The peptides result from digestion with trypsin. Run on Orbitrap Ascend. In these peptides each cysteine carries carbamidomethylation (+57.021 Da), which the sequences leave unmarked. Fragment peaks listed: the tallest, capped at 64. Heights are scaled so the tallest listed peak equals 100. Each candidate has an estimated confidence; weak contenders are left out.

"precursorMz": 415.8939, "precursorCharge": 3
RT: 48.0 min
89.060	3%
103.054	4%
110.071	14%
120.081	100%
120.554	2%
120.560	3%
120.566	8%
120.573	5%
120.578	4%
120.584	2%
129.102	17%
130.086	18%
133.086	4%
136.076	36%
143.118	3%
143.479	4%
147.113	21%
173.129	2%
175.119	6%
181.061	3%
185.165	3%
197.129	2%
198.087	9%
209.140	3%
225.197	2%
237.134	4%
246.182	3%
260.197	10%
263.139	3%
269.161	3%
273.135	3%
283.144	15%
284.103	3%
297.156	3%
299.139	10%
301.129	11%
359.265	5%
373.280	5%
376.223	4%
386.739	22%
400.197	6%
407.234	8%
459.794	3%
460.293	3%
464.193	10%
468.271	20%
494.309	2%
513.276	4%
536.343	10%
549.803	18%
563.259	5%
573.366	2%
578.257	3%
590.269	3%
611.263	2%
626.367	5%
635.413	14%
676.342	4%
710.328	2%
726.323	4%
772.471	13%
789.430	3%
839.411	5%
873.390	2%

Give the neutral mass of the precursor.
With 1.00728 as the proton mass, (m/z − 1.00728) × 3 = 1244.660 Da.

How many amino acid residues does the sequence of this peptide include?
9 amino acid residues.

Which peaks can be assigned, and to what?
{"y1 +K": 147.113, "y2 +L": 260.197, "y3 +L": 373.280, "y4 +Y": 536.343, "y5 +V": 635.413, "y6 +H": 772.471, "y6²⁺": 386.739, "y7²⁺ +Y": 468.271, "y8²⁺ +Y": 549.803, "b4": 611.263, "b5 +V": 710.328, "b6 +Y": 873.390, "y1-H2O": 129.102, "y1-NH3": 130.086, "a2": 283.144, "internal HV-CO": 209.140, "internal HV": 237.134, "internal VY": 263.139, "internal YH-CO": 273.135, "internal YH": 301.129, "internal VYL": 376.223, "internal YHV": 400.197, "internal YYH": 464.193, "internal YYHV": 563.259, "immonium H": 110.071, "immonium F": 120.081, "immonium Y": 136.076}

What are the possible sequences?
FYYHVYLLK - very high, 99%

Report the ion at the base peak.
Ion: immonium F. m/z: 120.081. Corresponds to the immonium ion of phenylalanine.

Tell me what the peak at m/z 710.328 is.
At m/z 710.328: b5, corresponding to the first 5 residues (FYYHV), charge 1+.

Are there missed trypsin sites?
None.

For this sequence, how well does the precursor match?
Calc. m/z 415.8937, error +0.4 ppm.